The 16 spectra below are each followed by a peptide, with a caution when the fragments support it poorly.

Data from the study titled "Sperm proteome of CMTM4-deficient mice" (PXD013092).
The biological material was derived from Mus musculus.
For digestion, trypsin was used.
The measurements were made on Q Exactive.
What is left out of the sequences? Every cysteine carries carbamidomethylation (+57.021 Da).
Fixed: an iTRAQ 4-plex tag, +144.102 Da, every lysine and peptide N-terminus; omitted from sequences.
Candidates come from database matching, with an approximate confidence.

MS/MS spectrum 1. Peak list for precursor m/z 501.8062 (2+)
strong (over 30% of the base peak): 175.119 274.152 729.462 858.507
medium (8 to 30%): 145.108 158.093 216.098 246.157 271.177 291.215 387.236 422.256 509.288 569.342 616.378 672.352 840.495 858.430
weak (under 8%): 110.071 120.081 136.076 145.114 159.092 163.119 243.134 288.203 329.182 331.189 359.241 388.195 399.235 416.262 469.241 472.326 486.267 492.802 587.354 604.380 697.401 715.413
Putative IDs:
* ELISQLR (35%)
* ELLSQLR (35%)
Mass alone cannot separate the I and L versions.
What each peak is for the leading candidate:
tag ion 145.108
y1-NH3 158.093
y1 175.119
int. SQ 216.098
a1 246.157
y2-NH3 271.177
b1 274.152
y2 288.203
int. ISQ 329.182
a2 359.241
b2 387.236
y3-NH3 399.235
y3 416.262
a3 472.326
y4-NH3 486.267
precursor-H2O++ 492.802
b4-H2O 569.342
b4 587.354
y5 616.378
b5-H2O 697.401
b5 715.413
y6 729.462

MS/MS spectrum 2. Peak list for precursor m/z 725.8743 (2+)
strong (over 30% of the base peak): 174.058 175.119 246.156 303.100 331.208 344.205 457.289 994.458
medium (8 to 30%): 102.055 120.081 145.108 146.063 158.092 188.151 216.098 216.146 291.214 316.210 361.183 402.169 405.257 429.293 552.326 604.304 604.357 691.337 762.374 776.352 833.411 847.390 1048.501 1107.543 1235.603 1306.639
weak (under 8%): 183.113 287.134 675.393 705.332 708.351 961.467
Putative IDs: no peptide assigned

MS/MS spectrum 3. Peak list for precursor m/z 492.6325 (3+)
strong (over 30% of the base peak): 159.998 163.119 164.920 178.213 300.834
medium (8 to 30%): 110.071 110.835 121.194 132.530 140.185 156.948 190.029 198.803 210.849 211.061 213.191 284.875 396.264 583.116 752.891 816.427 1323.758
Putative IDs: not identified

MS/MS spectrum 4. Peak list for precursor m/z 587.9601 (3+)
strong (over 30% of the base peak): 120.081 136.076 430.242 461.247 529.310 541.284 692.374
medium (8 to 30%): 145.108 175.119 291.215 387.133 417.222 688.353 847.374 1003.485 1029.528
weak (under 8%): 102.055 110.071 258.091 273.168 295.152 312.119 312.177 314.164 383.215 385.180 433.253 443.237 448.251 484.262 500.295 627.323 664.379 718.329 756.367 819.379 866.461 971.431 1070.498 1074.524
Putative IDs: no peptide assigned

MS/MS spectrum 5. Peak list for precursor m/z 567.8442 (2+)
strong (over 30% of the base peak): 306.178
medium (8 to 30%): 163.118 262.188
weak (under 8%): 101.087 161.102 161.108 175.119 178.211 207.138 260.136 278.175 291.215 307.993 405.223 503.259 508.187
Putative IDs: unassigned

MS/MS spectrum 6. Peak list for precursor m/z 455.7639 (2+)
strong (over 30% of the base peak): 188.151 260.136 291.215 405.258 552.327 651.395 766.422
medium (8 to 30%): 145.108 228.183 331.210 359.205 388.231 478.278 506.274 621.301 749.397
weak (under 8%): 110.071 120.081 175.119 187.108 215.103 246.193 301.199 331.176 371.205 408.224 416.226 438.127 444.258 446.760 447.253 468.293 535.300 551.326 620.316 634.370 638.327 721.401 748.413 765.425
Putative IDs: unassigned

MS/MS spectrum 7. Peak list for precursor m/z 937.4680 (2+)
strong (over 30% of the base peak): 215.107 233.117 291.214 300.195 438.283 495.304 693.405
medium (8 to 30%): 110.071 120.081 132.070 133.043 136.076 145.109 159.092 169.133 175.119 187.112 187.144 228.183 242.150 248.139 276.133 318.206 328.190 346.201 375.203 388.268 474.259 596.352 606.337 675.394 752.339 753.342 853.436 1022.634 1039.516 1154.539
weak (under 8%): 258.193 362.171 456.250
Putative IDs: unidentified

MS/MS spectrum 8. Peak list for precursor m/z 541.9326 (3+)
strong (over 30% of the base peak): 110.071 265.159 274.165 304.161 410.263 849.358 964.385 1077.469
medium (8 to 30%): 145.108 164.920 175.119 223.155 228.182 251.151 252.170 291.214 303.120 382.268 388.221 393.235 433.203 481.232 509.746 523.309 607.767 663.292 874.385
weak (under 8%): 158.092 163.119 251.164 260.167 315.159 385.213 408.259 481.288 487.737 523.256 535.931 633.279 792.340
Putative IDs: unidentified

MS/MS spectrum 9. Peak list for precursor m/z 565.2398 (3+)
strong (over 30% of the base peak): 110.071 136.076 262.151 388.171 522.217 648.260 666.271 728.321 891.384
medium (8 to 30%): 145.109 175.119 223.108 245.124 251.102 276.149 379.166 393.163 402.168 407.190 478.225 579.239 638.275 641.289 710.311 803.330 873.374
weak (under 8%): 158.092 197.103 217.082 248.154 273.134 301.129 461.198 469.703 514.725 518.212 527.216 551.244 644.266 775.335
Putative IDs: not identified

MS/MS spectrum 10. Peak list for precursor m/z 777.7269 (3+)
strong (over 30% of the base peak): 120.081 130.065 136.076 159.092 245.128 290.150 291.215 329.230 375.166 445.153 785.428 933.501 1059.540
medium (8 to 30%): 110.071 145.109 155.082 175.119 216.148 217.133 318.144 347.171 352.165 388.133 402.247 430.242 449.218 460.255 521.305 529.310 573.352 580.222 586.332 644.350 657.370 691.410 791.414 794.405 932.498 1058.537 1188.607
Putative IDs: unknown

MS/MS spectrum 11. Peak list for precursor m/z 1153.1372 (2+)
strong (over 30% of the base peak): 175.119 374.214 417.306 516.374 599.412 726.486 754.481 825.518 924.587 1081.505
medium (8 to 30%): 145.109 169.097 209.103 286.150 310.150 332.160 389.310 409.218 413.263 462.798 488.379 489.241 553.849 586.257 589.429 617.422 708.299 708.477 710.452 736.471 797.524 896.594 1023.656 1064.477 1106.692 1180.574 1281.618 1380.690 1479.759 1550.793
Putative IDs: none found

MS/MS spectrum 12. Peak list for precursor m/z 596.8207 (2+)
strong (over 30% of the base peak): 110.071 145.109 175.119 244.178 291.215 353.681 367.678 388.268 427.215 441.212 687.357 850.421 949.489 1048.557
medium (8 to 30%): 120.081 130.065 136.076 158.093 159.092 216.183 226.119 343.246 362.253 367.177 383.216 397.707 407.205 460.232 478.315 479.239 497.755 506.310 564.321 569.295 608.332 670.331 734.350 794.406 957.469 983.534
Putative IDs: none found

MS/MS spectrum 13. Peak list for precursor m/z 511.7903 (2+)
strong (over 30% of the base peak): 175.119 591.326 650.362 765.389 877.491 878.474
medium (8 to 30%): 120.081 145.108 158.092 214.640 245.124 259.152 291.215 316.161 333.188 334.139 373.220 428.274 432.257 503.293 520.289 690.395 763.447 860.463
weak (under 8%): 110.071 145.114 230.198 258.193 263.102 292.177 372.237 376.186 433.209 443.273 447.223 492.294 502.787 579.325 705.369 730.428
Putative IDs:
* IADFGLSR (35%)
* IDAFGLSR (25%)
The peaks leave doubt about the order of one residue pair.
What each peak is for the leading candidate:
imm(F) 120.081
tag ion 145.108
y1-NH3 158.092
y1 175.119
a1 230.198
y2-NH3 245.124
b1 258.193
int. ADF 334.139
y4 432.257
int. DFGL 433.209
precursor-H2O++ 502.787
y5 579.325
b4 591.326
y7 765.389

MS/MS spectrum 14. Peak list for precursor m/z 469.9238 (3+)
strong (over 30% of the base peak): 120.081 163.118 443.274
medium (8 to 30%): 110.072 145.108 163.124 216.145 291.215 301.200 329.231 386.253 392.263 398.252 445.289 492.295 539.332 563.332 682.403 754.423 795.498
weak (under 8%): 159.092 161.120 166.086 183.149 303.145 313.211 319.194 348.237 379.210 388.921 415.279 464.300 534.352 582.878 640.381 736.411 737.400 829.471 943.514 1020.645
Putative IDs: no peptide assigned

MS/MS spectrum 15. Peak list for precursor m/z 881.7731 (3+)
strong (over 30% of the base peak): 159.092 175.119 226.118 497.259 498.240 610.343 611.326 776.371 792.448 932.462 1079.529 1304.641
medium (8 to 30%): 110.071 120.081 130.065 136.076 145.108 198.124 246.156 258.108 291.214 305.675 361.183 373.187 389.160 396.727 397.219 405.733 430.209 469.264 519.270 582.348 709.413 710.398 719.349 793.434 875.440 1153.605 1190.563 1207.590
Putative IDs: not identified

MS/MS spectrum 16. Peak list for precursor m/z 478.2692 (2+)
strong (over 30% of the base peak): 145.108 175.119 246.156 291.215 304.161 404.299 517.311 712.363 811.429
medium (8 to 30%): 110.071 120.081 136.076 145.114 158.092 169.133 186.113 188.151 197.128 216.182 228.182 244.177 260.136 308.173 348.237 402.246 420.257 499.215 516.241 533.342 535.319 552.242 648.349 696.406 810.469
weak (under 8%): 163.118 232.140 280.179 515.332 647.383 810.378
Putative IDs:
* VPVPDER (60%)
What each peak is:
tag ion 145.108
y1-NH3 158.092
y1 175.119
a1 216.182
b1 244.177
y2 304.161
y4-NH3 499.215
y4 516.241
y6 712.363